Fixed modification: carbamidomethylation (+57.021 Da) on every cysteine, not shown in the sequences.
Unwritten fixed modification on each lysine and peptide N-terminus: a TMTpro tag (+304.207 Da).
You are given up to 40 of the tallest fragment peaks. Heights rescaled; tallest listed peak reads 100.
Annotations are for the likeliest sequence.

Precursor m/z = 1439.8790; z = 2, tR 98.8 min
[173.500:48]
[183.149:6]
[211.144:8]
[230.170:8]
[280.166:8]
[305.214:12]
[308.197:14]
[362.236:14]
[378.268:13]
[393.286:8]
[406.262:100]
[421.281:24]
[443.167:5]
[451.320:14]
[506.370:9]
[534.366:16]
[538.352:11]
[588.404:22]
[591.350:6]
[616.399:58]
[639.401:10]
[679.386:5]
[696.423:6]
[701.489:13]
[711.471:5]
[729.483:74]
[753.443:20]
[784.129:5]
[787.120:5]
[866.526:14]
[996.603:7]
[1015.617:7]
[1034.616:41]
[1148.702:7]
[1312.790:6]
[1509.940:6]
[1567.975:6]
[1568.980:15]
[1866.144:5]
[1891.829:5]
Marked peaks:
internal-PI-CO	183.149
internal-PI	211.144
cleaved tag	305.214
internal-PPL	308.197
a1	378.268
b1	406.262
internal-PILP	421.281
y1	451.320
internal-PPLLL	534.366
y2	538.352
a3	588.404
b3	616.399
y3	639.401
y4	696.423
a4	701.489
b4-H2O	711.471
b4	729.483
y5	753.443
y6	866.526
b7-H2O	996.603
y8	1034.616
y13	1567.975
Interpretation: TPILPSTPVTPPLLLPAIGGTSK (99%)
Modified residues: only the fixed ones | Calculated monoisotopic mass: 2877.7440 Da | Error: -0.2 ppm | Intensity explained: 74% | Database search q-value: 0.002 | Protein's organism: Rattus norvegicus | Measured neutral mass: 2877.743 Da | Residues the ladder does not order: P2-I3, P5-T10, P11-L15, P16-A17

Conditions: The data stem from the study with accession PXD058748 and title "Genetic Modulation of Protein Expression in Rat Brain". Species sampled: Rattus norvegicus. The sample: material: whole brain. Digested with trypsin. Acquired on Orbitrap Fusion with HCD.